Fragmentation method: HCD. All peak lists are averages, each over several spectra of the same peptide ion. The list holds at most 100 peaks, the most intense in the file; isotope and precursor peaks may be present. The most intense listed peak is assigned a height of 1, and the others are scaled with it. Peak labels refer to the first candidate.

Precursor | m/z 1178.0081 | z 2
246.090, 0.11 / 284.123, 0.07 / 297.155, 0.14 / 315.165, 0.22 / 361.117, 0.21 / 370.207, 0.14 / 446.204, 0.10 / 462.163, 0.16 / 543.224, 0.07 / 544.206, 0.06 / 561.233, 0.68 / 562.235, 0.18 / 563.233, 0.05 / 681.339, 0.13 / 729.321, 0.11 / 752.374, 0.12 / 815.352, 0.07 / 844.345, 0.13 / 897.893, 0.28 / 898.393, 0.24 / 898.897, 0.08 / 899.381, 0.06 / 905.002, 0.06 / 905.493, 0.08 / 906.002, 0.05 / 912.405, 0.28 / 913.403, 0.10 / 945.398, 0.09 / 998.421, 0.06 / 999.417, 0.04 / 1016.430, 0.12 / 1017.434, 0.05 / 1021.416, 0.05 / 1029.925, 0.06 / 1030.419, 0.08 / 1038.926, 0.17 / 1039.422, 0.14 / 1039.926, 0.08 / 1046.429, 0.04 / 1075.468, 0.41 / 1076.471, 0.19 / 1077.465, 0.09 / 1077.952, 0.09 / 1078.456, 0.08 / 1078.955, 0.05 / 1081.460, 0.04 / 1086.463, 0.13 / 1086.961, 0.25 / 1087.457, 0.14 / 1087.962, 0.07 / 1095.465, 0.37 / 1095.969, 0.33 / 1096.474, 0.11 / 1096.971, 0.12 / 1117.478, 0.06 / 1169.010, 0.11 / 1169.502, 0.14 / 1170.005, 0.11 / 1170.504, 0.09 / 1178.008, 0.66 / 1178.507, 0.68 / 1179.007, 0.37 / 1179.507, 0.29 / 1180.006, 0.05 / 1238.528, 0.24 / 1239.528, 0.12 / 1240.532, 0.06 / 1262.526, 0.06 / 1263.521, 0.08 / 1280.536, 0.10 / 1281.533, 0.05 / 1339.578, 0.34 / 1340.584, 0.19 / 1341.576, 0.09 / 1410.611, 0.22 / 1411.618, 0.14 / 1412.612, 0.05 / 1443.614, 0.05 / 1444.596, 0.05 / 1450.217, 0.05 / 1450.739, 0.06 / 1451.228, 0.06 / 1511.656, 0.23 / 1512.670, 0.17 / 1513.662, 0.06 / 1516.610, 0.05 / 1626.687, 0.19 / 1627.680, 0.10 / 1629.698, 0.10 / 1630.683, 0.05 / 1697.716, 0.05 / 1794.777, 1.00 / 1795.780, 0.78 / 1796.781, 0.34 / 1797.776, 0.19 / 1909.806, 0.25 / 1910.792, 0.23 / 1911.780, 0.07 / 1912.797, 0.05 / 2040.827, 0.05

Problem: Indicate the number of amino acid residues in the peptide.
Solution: Peptide length = 20 residues.

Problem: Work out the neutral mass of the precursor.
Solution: Computed: 2354.002 Da. Method: (m/z − 1.00728) × 2.

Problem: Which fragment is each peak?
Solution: 681.34 -> y5, 752.37 -> y6, 912.41 -> y7, 1075.47 -> y8, 1238.53 -> y9, 1339.58 -> y10, 1410.61 -> y11, 1511.66 -> y12, 1626.69 -> y13, 1697.72 -> y14, 1794.78 -> y15, 897.89 -> y15++, 1909.81 -> y16, 2040.83 -> y17, 1077.95 -> y18++, 315.17 -> b3, 446.20 -> b4, 561.23 -> b5, 729.32 -> b7, 844.35 -> b8, 945.40 -> b9, 1016.43 -> b10, 1117.48 -> b11, 1280.54 -> b12, 1443.61 -> b13, 1038.93 -> b18++, 1095.47 -> b19++, 297.16 -> b3-H2O, 543.22 -> b5-H2O, 544.21 -> b5-NH3, 998.42 -> b10-H2O, 1262.53 -> b12-H2O, 1263.52 -> b12-NH3, 1029.93 -> b18-H2O++, 1086.46 -> b19-H2O++, 1086.96 -> b19-NH3++, 1169.01 -> p-H2O++, 1178.01 -> p++, 246.09 -> internal-NM, 284.12 -> internal-DPA, 361.12 -> internal-NMD, 462.16 -> internal-TNMD, 562.24 -> b5 13C, 563.23 -> b5 13C2, 898.39 -> y15++ 13C, 898.90 -> y15++ 13C2, 913.40 -> y7 13C, 999.42 -> b10-H2O 13C, 1017.43 -> b10 13C, 1030.42 -> b18-H2O++ 13C, 1039.42 -> b18++ 13C, 1039.93 -> b18++ 13C2, 1076.47 -> y8 13C, 1077.47 -> y8 13C2, 1078.46 -> y18++ 13C, 1078.96 -> y18++ 13C2, 1087.46 -> b19-NH3++ 13C, 1087.96 -> b19-NH3++ 13C2, 1095.97 -> b19++ 13C, 1096.47 -> b19++ 13C2, 1096.97 -> b19++ 13C3, 1169.50 -> p-H2O++ 13C, 1170.01 -> p-H2O++ 13C2, 1170.50 -> p-H2O++ 13C3, 1178.51 -> p++ 13C, 1179.01 -> p++ 13C2, 1179.51 -> p++ 13C3, 1239.53 -> y9 13C, 1240.53 -> y9 13C2, 1281.53 -> b12 13C, 1340.58 -> y10 13C, 1341.58 -> y10 13C2, 1411.62 -> y11 13C, 1412.61 -> y11 13C2, 1444.60 -> b13 13C, 1512.67 -> y12 13C, 1513.66 -> y12 13C2, 1627.68 -> y13 13C, 1795.78 -> y15 13C, 1796.78 -> y15 13C2, 1797.78 -> y15 13C3, 1910.79 -> y16 13C, 1911.78 -> y16 13C2, 1912.80 -> y16 13C3

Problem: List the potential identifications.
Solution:
#1 VTNMDPADTATYYC[Carbamidomethyl]ARDMIF, 99%

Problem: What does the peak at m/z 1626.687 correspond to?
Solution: m/z 1626.687 is due to y13, that is, the last 13 residues (DTATYYCARDMIF), charge 1+.

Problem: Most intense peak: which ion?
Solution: The signal at m/z 1794.777 is annotated y15: the last 15 residues (PADTATYYCARDMIF), charge 1+.

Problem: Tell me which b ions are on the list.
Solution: b3, b4, b5, b7, b8, b9, b10, b11, b12, b13, b18 and b19.

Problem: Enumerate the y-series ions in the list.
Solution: y5, y6, y7, y8, y9, y10, y11, y12, y13, y14, y15, y16, y17 and y18.